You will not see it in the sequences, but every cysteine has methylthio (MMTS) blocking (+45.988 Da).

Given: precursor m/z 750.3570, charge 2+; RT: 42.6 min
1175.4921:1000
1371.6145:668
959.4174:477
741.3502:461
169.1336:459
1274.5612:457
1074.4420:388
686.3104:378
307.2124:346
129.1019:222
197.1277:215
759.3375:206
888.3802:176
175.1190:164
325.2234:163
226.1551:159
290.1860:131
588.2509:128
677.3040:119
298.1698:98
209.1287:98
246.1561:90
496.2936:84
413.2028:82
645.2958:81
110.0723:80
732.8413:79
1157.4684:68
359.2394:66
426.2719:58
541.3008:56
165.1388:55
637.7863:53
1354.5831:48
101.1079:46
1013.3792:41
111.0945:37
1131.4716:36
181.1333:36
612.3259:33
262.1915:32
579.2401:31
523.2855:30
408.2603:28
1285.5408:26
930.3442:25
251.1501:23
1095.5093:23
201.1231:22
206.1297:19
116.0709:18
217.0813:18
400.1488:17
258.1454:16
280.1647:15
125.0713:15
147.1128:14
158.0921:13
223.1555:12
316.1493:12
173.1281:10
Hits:
1) KPVTDAENCHLAR, probability 99%
Modified residues: only the fixed ones; Molecular formula: C61H102N20O20S2; Theoretical neutral mass: 1498.7021 Da; Bonds covered: 12 of 12; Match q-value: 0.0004; Taxon: Bos taurus
Interpreted peaks: 1175.49: y10; 1371.61: y12; 959.42: y8; 741.35: parent-18^2; 169.13: internal PV-28; 1274.56: y11; 1074.44: y9; 686.31: y12^2; 307.21: b3-18; 197.13: internal PV; 759.34: y6; 888.38: y7; 175.12: y1; 325.22: b3; 226.16: b2; 588.25: y10^2; 677.30: y12-18^2; 209.13: b2-17; 246.16: y2; 496.29: y4; 413.20: internal PVTD; 645.30: y5; 110.07: Imm-H; 359.24: y3; 426.27: b4; 541.30: b5; 637.79: y11^2; 1354.58: y12-17; 101.11: a1; 579.24: y10-18^2; 523.29: b5-18; 408.26: b4-18; 251.15: internal HL; 201.12: internal VT; 217.08: internal TD; 400.15: internal CHL; 158.09: y1-17; 223.16: internal HL-28; 316.15: internal VTD; 173.13: internal VT-28

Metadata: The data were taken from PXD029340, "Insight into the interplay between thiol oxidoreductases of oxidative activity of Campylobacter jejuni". The biological source of the sample is Campylobacter jejuni subsp. jejuni 81116. Periplasmic extracts (TSE osmotic shock), TCA precipitation, TCEP reduction, MMTS blocking, trypsin digestion, Oasis SPE; nanoAcquity UPLC BEH C18 (160 min ACN gradient) coupled to Q Exactive; pooled samples also measured in three m/z ranges. Experimental condition: strain: 81116; genome: CP000814; material: cells; extract: periplasmic proteins (osmotic shock, TCA precipitation); medium: BHI with 5% fetal bovine serum; time: 16-18 h; setting: microaerobic, 37 °C. The peptides come from proteins digested with trypsin. Which instrument? Q Exactive.